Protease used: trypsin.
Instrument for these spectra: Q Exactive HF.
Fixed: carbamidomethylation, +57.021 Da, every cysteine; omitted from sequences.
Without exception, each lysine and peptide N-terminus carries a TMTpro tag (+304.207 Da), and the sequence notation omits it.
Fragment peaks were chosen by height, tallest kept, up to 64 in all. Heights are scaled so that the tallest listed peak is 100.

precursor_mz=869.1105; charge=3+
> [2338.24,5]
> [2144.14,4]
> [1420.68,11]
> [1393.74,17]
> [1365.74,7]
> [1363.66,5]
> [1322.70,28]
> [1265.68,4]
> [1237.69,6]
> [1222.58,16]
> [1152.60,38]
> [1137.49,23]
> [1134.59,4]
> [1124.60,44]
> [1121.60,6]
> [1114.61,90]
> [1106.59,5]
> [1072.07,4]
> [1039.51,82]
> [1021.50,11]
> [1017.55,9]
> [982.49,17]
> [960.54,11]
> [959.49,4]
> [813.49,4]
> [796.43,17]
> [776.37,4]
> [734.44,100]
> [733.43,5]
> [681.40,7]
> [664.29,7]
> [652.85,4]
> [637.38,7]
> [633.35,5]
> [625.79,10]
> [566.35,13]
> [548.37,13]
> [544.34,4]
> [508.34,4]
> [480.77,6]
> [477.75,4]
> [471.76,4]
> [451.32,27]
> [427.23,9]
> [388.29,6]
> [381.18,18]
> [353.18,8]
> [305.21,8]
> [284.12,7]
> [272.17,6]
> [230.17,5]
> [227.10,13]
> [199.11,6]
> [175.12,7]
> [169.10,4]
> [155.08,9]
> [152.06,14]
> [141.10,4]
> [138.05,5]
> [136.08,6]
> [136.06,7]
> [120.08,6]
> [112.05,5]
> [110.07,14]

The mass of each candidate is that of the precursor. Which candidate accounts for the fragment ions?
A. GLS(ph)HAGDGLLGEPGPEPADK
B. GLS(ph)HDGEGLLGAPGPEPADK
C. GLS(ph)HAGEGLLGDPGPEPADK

B fits best.

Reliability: 0.99
Fragment ions:
- y1, 451.32
- y2, 566.35
- y3, 637.38
- y4, 734.44
- y6, 960.54
- y6++, 480.77
- y7, 1017.55
- y8, 1114.61
- b8, 1137.49
- b9++, 625.79
- b10, 1363.66
- b11, 1420.68
- y6-H2O++, 471.76
- b3-H3PO4, 544.34
- b4-H3PO4, 681.40
- b5-H3PO4, 796.43
- b6-H3PO4++, 427.23
- b8-H3PO4, 1039.51
- b9-H3PO4, 1152.60
- b10-H3PO4, 1265.68
- b10-H3PO4++, 633.35
- b11-H3PO4, 1322.70
- b12-H3PO4, 1393.74
- AP-CO internal, 141.10
- PG internal, 155.08
- AP internal, 169.10
- PE-CO internal, 199.11
- PE internal, 227.10
- GPE internal, 284.12
- PGPE internal, 381.18
- Imm-H, 110.07
- tag ion, 305.21